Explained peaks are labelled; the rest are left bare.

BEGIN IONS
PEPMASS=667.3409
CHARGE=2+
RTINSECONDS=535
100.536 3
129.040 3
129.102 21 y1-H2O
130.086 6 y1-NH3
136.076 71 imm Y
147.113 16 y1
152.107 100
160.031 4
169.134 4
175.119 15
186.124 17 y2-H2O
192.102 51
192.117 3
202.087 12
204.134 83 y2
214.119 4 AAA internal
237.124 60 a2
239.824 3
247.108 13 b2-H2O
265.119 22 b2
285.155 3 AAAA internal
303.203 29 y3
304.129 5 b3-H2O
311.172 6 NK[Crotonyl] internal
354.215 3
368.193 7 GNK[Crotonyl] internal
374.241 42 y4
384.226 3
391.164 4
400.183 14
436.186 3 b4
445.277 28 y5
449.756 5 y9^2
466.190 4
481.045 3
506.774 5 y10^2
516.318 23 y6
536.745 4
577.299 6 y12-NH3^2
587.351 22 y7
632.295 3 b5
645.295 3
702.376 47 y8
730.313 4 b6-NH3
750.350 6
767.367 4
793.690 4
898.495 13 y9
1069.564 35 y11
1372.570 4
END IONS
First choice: YTGNK[Crotonyl]DAAAAVGK
ID confidence: confident
Monoisotopic mass: 1332.6674 Da | Error: -0.1 ppm | Matched intensity: 70% | Backbone bonds with an ion: 11 of 12 | Protein match: Large ribosomal subunit protein uL18 (rplR, P0C020) | Position in protein: 64-76 | Taxon: Escherichia coli | Neutral mass: 1332.667 Da | Residues the ladder does not order: Y1-T2

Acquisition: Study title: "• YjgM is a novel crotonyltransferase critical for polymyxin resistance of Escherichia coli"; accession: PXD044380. The sample was obtained from Escherichia coli. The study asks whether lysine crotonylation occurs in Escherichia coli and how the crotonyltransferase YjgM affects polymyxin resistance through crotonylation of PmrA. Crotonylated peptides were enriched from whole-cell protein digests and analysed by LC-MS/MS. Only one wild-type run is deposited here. Sample details: material: whole-cell protein; genotype: wild type; extract: crotonyl-lysine peptide enrichment. The protease here was trypsin. Precursors were fragmented using HCD; instrument: Q Exactive.